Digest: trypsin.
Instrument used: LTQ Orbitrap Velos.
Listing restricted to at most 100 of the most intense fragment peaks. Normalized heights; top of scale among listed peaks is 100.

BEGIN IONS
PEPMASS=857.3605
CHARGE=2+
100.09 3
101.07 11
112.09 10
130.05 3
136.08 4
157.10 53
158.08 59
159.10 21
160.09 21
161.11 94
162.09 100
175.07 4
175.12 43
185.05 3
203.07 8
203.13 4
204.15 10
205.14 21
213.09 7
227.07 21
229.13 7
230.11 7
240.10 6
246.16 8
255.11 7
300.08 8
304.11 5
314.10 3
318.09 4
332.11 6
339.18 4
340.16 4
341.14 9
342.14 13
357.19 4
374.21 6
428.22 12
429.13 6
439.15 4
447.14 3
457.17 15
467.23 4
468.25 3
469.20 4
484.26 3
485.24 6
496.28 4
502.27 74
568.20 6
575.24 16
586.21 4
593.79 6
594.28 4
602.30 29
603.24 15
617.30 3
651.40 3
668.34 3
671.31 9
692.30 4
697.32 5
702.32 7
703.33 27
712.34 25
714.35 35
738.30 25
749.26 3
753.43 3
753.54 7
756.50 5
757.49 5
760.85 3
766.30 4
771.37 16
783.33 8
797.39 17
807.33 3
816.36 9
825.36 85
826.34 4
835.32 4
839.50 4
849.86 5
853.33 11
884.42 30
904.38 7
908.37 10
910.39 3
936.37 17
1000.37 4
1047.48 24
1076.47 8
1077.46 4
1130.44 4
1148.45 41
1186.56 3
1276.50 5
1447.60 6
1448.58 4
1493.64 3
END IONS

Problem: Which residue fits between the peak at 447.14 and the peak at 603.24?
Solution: With a residue mass of 156.10, arginine (R) matches the gap of 156.10.

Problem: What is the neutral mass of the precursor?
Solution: The calculation (m/z − 1.00728) × 2 returns 1712.706 Da.

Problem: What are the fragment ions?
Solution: y1 (175.12); y2 (246.16); y3 (374.21); y4 (502.27); y5 (617.30); y6 (714.35); b1 (130.05); b3 (332.11); b4 (447.14); b5 (603.24); b6 (766.30); b7 (853.33); b8 (1000.37); y2-NH3 (229.13); y3-NH3 (357.19); y4-NH3 (485.24); y6-NH3 (697.32); y7-CH4SO (797.39); y8-CH4SO (884.42); y9-CH4SO (1047.48); b2-H2O (227.07); b3-H2O (314.10); b4-H2O (429.13); b5-NH3 (586.21); b7-H2O (835.32); b8-CH4SO (936.37); b10-CH4SO (1148.45); b11-CH4SO (1276.50); a3 (304.11); a5 (575.24); a6 (738.30); parent-CH4SO++ (825.36); int DSD-H2O (300.08); int DSD (318.09); int PDQ (341.14); int PDQQ (469.20); immonium Q (101.07); immonium R-NH3 (112.09); immonium Y (136.08)

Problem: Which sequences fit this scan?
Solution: [Acetyl]-SDSDRYSM[Oxidation]PDQQAR, 99%

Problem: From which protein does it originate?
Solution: Uncharacterized protein (PTTT1_LOCUS43902, A0A8J9SF46), residues 2 to 15.